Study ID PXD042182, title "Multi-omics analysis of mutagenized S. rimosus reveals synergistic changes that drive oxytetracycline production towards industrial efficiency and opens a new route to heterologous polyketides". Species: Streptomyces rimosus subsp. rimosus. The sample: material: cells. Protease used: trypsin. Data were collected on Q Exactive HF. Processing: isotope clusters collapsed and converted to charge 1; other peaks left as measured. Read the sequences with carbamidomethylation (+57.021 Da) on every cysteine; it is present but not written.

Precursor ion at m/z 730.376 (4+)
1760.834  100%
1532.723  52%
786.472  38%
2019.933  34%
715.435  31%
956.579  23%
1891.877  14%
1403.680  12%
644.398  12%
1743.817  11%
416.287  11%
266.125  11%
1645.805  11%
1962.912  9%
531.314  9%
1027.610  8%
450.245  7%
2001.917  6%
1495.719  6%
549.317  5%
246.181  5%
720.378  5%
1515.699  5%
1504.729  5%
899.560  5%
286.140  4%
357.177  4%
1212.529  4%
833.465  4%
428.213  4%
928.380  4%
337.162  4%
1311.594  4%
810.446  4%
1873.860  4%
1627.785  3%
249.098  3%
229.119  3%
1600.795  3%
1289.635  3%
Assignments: 246.181 = y2 +VK | 416.287 = y4 +GI | 531.314 = y5 +D | 644.398 = y6 +I | 715.435 = y7 +A | 786.472 = y8 +A | 899.560 = y9 +L | 956.579 = y10 +G | 1027.610 = y11 +A | 266.125 = b2 +HQ | 337.162 = b3 +A | 450.245 = b4 +I | 549.317 = b5 +V | 720.378 = b7 +GN | 833.465 = b8 +I | 1289.635 = b12 | 1403.680 = b13 +N | 1532.723 = b14 +E | 1645.805 = b15 +I | 1760.834 = b16 +D | 1891.877 = b17 +M | 1962.912 = b18 +A | 2019.933 = b19 +G | 249.098 = b2-NH3 | 1515.699 = b14-NH3 | 1627.785 = b15-H2O | 1743.817 = b16-NH3 | 1873.860 = b17-H2O | 2001.917 = b19-H2O | 1504.729 = a14 | 229.119 = int(ID) | 286.140 = int(IDG) | 357.177 = int(NEI)
Top hit: HQAIVGNIGHFDNEIDMAGLAAIDGIVK (secure)
PTMs: none | Monoisotopic mass: 2917.4756 Da | Bonds covered: 20 of 27 | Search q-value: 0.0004 | From protein: Adenosylhomocysteinase (ahcY, A0ABY3Z5Q4) | Position in protein: 344-371 | Protein's organism: Streptomyces rimosus